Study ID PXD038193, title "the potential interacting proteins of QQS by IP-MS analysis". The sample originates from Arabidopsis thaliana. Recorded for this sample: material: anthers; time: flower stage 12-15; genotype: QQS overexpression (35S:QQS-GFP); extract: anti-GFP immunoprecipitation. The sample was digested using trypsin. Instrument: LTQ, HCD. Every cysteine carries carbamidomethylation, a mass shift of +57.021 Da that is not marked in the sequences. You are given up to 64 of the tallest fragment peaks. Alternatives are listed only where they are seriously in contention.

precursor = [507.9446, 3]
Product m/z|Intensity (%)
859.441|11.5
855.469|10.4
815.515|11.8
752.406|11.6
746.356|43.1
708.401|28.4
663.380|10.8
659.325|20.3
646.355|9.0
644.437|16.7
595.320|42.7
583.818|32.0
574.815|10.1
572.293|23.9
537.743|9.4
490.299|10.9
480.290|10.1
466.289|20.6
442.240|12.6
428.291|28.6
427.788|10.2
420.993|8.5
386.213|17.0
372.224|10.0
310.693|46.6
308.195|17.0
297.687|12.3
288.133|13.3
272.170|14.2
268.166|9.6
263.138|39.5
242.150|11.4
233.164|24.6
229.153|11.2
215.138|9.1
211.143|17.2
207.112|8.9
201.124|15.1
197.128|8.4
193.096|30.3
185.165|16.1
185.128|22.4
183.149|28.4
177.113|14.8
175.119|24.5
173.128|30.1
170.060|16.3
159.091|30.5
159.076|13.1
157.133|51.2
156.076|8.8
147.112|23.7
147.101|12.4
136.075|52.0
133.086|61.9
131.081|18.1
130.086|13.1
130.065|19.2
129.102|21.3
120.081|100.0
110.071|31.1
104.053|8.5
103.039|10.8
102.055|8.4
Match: ALGNPPLLSSWNPR, confident
Calculated monoisotopic mass: 1520.8100 Da
Explained intensity: 26%
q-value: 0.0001
Explained peaks:
157.133 a2
746.356 y6
583.818 y10++
159.091 immonium W
175.119 y1
572.293 y4
185.128 b2
659.325 y5
386.213 y3
308.195 int(PPL)
272.170 y2
859.441 y7
242.150 b3
663.380 b7
574.815 y10-H2O++
646.355 b7-NH3